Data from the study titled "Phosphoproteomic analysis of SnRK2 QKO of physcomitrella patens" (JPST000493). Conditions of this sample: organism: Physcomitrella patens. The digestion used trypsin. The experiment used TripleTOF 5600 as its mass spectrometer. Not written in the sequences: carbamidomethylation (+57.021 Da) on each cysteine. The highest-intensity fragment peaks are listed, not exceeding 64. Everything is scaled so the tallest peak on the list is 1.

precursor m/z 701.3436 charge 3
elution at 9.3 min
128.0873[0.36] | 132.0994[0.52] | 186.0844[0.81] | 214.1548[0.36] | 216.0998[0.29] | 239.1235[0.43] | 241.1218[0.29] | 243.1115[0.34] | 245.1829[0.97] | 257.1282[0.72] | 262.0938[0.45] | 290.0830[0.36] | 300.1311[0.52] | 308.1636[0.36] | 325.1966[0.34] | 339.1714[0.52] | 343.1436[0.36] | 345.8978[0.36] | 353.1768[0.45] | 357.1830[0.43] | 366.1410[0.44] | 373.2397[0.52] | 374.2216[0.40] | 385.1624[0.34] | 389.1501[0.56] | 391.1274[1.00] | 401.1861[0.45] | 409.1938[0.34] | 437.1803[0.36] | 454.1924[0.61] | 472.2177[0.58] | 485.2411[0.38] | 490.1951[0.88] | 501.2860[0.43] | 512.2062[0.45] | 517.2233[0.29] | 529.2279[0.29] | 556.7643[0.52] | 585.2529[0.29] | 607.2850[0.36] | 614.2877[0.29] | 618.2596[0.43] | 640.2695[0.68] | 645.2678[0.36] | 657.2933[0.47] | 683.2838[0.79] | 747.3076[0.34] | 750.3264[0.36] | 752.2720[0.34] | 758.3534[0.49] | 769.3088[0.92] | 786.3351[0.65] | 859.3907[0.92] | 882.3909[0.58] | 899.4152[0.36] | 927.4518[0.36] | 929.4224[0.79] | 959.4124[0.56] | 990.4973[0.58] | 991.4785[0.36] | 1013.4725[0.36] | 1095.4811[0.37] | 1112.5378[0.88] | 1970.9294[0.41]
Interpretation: GQNTAGQEINVTCEVQQLL [99%]
Modified residues: only the fixed ones | Formula: C86H144N26O33S | Monoisotopic mass: 2101.0110 Da | Error: -1.0 ppm | Intensity explained: 41% | Precursor neutral mass: 2101.009 Da | Specificity: one end was not made by the enzyme | Residues the ladder does not order: G1-Q2, T4-A5, T12-Q16
Matched peaks:
132.0994 y1
186.0844 b2
245.1829 y2
300.1311 b3
373.2397 y3
389.1501 int CEV
391.1274 int TCE
472.2177 b5
490.1951 int VTCE
512.2062 b6-NH3
529.2279 b6
640.2695 b7-NH3
657.2933 b7
769.3088 b8-NH3
786.3351 b8
882.3909 b9-NH3
899.4152 b9
990.4973 y8
1013.4725 b10
1112.5378 b11
1970.9294 b18